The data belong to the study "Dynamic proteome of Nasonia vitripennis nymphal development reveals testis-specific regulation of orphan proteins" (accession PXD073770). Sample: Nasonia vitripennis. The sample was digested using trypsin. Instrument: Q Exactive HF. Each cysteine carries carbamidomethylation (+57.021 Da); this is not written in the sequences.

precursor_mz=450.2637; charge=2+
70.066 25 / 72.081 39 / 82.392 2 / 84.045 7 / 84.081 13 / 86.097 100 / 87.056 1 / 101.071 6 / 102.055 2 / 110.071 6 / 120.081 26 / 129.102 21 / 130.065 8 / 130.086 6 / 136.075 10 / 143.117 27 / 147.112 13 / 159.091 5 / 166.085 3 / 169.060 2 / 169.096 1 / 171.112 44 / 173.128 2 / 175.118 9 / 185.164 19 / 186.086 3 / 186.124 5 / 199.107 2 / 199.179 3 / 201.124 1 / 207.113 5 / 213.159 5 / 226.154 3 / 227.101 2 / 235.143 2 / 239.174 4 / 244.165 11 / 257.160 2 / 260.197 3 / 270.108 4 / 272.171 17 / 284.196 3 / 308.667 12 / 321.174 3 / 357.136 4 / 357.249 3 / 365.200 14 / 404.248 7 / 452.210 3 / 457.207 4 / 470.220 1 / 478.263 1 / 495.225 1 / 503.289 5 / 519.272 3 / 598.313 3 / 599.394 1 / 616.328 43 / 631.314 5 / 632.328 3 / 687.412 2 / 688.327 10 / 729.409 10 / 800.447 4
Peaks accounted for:
mz,ion
147.112,y1
260.197,y2
404.248,y4
519.272,y5
616.328,y6
308.667,y6++
729.409,y7
800.447,y8
171.112,b2
284.196,b3
129.102,y1-H2O
130.086,y1-NH3
598.313,y6-H2O
478.263,b5-H2O
143.117,a2
173.128,int. SI-CO
201.124,int. SI
270.108,int. PDG
470.220,int. PDGSI
70.066,Imm-P
72.081,Imm-V
84.081,Imm-K-NH3
86.097,Imm-L/I
Matches:
1. VALPDGSIK (near certain, 99%)
PTMs: none
Calculated mass: 898.5124 Da
Mass error: +0.5 ppm
Source protein: beta-mannosidase (A0A7M7QD52)
Protein positions: 804-812
Neutral mass: 898.513 Da